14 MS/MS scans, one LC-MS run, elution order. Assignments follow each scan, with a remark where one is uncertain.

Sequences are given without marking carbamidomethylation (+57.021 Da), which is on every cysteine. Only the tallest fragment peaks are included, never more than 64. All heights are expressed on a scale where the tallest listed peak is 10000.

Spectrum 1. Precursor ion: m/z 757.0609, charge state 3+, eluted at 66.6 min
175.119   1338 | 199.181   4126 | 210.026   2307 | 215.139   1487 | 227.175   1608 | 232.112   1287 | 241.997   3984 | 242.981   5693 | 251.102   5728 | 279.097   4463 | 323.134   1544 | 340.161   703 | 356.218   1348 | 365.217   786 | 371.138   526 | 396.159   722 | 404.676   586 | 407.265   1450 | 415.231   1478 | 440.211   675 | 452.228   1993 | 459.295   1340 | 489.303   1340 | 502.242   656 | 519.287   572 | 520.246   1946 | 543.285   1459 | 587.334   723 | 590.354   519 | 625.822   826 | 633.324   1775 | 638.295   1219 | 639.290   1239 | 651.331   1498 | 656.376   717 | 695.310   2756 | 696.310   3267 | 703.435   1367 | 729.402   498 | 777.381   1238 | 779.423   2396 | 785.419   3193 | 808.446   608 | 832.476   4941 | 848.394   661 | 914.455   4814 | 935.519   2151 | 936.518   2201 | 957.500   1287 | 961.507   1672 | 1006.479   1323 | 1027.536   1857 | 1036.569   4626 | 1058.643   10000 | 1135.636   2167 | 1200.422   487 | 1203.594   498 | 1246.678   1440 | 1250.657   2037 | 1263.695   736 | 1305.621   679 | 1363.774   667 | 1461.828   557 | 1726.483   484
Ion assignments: y3 at 407.265, y5 at 651.331, y6 at 779.423, y8 at 935.519, y9 at 1036.569, y10 at 1135.636, y11 at 1263.695, y13 at 1461.828, b4 at 520.246, b6^2+ at 404.676, b8 at 1006.479, y5-H2O at 633.324, y11-NH3 at 1246.678, b3-NH3 at 340.161, b4-H2O at 502.242, b6-NH3^2+ at 396.159, y8 iso1 at 936.518
Rank 1: NNKYQCVVQVTGVKEDFIK
Certainty: 99%
Elemental formula: C100H161N27O31S
Measured neutral mass: 2268.161 Da
Stretches of unproven order: N1-Y4, Q5-C6, G12-V13, E15-D16, F17-K19

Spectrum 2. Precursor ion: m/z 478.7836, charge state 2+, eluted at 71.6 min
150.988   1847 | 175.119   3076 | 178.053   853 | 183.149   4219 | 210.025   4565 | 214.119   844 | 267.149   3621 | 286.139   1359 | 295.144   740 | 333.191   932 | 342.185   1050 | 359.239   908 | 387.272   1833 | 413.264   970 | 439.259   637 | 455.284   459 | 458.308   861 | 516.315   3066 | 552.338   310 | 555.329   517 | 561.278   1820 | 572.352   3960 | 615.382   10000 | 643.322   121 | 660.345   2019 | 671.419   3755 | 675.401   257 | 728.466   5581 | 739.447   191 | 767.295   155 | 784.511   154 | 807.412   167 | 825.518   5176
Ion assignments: y1 at 175.119, y3 at 359.239, y4 at 458.308, y5 at 572.352, y6 at 671.419, b3 at 286.139, y5-NH3 at 555.329
Rank 1: DGLVNVALR
Certainty: 90%
Elemental formula: C41H73N13O13
Taxon: Salmo salar
Measured neutral mass: 955.553 Da
Stretches of unproven order: D1-L3, A7-L8

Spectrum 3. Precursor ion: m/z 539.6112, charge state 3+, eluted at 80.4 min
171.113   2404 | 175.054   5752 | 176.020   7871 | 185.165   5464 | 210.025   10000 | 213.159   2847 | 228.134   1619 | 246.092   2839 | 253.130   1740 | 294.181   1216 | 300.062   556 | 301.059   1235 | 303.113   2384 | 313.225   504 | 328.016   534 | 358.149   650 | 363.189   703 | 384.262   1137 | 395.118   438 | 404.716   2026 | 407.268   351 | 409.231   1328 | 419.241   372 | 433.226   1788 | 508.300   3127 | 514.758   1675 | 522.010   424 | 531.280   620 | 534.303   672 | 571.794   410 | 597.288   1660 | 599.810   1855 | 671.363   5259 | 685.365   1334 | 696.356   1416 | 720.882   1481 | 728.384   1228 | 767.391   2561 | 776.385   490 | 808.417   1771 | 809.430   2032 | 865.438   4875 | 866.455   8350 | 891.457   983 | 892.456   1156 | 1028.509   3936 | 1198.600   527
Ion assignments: -
Rank 1: unassigned
Measured neutral mass: 1615.812 Da

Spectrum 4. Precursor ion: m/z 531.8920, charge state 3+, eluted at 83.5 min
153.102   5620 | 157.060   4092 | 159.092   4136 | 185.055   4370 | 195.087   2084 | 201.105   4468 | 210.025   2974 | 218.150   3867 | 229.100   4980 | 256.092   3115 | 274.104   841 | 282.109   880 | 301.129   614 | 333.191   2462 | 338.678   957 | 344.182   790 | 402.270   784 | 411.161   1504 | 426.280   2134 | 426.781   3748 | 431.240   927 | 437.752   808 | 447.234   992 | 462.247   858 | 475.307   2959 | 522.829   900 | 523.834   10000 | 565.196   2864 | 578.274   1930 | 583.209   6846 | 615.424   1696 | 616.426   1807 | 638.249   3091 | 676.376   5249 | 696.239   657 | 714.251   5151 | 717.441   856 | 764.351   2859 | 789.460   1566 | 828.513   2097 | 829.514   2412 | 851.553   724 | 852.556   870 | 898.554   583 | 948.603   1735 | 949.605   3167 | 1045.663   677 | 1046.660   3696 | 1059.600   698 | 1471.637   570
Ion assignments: -
Rank 1: unassigned
Measured neutral mass: 1592.654 Da

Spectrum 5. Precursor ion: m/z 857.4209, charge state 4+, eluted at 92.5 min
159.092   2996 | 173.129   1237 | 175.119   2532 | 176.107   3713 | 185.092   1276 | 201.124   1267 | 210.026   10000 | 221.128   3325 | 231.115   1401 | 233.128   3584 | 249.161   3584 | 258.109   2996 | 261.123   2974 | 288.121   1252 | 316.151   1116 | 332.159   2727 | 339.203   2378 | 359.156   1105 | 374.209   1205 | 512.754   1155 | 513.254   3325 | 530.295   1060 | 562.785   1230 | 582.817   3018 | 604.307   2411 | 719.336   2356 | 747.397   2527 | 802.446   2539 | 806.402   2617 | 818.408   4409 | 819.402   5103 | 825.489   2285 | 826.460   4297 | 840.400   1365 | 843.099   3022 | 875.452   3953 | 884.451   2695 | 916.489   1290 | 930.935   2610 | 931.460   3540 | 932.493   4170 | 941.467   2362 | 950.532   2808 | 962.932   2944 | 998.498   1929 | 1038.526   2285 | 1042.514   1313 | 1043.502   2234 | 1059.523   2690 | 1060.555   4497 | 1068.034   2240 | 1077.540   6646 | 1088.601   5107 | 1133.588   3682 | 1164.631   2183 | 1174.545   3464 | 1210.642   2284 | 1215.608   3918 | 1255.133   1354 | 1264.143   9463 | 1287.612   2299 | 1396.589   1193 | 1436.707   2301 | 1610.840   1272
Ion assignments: -
Rank 1: unknown
Measured neutral mass: 3425.654 Da

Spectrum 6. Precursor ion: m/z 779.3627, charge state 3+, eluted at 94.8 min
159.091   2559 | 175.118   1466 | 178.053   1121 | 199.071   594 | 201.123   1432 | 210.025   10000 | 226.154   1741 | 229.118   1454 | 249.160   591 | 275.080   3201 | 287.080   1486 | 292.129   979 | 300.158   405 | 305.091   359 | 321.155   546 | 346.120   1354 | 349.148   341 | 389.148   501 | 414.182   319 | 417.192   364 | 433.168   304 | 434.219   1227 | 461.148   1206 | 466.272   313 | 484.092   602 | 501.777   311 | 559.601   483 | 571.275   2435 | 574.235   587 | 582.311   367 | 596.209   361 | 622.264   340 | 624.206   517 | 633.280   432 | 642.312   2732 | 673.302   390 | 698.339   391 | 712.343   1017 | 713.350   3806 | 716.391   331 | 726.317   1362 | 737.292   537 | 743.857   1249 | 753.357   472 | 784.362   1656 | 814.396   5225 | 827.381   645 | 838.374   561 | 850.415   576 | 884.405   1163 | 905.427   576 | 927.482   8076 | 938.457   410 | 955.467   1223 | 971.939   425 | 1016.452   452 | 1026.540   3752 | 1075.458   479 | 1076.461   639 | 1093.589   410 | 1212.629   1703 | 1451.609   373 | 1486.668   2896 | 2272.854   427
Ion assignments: -
Rank 1: no reliable match
Measured neutral mass: 2335.066 Da

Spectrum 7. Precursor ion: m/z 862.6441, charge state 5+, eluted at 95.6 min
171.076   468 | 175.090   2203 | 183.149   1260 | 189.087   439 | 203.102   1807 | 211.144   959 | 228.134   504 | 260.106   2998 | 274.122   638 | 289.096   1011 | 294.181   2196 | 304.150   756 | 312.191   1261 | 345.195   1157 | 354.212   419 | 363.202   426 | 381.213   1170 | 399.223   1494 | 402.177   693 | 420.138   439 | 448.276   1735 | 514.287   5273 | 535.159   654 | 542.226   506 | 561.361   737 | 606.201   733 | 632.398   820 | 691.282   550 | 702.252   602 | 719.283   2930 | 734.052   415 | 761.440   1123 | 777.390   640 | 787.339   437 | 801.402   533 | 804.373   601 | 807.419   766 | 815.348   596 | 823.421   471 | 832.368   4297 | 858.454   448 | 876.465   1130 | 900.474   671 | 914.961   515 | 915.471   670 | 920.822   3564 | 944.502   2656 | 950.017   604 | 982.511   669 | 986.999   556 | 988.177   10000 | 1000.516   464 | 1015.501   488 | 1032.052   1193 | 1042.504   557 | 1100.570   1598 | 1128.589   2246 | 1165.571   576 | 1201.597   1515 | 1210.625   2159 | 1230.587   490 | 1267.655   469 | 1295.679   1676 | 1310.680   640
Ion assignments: -
Rank 1: no peptide assigned
Measured neutral mass: 4308.184 Da

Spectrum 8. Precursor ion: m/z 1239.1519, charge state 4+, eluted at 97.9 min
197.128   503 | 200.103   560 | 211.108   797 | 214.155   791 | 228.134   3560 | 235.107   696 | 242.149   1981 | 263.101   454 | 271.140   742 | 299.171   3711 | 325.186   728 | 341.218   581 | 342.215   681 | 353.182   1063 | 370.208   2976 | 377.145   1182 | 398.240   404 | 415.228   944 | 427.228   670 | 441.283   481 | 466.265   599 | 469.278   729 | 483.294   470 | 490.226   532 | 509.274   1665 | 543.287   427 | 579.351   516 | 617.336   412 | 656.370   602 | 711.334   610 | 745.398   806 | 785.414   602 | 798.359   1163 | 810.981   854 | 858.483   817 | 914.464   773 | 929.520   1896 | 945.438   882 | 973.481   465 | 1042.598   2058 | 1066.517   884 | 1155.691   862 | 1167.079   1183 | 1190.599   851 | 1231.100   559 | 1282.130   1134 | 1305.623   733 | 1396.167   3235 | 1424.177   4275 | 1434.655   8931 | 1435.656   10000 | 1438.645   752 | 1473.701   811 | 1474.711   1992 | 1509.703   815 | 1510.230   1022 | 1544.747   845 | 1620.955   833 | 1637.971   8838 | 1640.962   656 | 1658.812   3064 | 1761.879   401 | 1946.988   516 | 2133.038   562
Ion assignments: -
Rank 1: unassigned
Measured neutral mass: 4952.578 Da

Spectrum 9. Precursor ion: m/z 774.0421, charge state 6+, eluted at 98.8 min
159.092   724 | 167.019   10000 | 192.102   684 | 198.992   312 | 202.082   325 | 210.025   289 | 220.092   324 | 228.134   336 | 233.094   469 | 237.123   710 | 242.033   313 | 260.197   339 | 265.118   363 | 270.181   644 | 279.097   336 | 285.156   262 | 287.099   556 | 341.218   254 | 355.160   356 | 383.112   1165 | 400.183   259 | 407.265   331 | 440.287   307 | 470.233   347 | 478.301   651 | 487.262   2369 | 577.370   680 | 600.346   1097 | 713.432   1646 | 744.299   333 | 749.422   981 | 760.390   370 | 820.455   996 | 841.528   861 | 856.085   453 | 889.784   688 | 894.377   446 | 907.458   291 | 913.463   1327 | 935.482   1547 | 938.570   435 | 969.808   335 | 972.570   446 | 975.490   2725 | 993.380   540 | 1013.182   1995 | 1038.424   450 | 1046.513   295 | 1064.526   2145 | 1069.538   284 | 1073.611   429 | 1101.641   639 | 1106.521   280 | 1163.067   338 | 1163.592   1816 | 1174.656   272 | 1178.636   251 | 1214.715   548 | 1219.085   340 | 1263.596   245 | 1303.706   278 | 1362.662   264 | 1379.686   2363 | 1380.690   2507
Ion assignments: -
Rank 1: no reliable match
Measured neutral mass: 4638.209 Da

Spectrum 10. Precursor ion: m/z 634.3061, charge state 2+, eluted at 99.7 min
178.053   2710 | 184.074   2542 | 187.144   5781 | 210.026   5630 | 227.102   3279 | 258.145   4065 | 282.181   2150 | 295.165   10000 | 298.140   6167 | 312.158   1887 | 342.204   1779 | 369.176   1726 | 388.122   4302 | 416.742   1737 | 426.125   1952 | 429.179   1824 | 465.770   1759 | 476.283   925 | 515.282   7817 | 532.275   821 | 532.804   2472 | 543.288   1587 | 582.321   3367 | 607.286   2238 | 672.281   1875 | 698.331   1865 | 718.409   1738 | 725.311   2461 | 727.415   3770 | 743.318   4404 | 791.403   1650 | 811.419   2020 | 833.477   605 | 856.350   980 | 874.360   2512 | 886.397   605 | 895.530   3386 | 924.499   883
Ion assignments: -
Rank 1: not identified
Measured neutral mass: 1266.598 Da

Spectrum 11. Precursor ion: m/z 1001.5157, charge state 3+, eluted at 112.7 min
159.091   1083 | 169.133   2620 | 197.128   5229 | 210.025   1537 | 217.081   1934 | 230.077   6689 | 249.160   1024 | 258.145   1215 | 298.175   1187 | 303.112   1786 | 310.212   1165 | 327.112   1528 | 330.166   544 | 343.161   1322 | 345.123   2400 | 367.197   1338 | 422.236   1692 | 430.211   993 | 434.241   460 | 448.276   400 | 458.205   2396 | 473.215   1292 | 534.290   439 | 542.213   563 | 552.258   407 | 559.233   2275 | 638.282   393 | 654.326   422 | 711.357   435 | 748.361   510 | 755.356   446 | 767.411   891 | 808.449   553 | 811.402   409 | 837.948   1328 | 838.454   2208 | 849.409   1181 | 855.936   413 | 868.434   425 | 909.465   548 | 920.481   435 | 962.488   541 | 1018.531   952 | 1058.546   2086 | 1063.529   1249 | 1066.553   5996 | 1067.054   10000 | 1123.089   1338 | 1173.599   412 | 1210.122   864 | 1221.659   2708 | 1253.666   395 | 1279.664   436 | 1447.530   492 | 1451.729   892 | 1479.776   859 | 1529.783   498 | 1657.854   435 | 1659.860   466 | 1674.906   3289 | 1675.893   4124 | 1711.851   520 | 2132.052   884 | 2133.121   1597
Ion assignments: -
Rank 1: no peptide assigned
Measured neutral mass: 3001.525 Da

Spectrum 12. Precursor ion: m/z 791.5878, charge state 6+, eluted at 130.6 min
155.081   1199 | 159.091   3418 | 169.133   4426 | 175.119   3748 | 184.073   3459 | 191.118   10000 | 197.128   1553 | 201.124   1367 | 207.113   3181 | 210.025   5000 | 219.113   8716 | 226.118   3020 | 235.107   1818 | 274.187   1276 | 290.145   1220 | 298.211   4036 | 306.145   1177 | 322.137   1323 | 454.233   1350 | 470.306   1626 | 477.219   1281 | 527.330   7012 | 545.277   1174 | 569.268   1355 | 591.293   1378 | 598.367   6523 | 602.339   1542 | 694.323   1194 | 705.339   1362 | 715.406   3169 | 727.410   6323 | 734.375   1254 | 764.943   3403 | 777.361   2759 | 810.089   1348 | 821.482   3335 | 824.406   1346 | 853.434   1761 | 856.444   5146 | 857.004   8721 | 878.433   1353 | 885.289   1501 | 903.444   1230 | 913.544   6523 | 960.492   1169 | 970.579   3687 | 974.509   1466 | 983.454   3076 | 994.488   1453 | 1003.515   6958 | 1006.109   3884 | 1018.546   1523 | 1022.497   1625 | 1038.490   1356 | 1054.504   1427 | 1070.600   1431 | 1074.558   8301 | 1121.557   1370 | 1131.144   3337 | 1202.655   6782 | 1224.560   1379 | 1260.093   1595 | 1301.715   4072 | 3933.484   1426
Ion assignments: -
Rank 1: unknown
Measured neutral mass: 4743.483 Da

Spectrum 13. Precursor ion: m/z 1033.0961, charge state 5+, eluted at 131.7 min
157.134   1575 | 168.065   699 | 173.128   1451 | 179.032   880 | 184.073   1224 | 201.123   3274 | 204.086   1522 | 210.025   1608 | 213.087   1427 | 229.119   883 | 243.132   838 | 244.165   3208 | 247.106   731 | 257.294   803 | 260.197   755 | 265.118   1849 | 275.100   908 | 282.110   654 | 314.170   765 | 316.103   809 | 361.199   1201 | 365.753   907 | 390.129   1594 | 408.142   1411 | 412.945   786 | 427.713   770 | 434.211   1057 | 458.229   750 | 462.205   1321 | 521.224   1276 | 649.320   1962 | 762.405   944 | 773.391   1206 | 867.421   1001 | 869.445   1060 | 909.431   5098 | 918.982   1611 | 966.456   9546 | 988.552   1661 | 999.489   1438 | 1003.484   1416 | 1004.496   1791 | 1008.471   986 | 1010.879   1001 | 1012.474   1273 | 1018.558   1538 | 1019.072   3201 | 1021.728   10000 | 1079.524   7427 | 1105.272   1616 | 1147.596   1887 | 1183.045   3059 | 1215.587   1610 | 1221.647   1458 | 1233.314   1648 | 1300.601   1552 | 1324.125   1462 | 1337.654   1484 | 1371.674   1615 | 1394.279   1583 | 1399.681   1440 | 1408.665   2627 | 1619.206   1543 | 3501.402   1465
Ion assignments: -
Rank 1: no reliable match
Measured neutral mass: 5160.444 Da

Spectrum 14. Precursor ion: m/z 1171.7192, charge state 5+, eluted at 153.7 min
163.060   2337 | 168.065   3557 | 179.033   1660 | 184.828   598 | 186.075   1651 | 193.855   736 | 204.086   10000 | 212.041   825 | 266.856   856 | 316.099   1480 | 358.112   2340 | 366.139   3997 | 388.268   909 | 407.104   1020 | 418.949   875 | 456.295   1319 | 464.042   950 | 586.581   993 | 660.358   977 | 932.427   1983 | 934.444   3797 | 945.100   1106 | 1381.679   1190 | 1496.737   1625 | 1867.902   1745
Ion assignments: -
Rank 1: none found
Measured neutral mass: 5853.560 Da

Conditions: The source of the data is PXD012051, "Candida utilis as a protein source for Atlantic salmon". The sample is from Salmo salar. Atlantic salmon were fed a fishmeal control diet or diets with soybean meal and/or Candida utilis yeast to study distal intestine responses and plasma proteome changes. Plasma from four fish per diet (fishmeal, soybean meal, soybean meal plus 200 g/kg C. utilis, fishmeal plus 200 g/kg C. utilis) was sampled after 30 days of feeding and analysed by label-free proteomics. The sample: material: blood plasma. The protease here was trypsin. The experiment used Q Exactive as its mass spectrometer.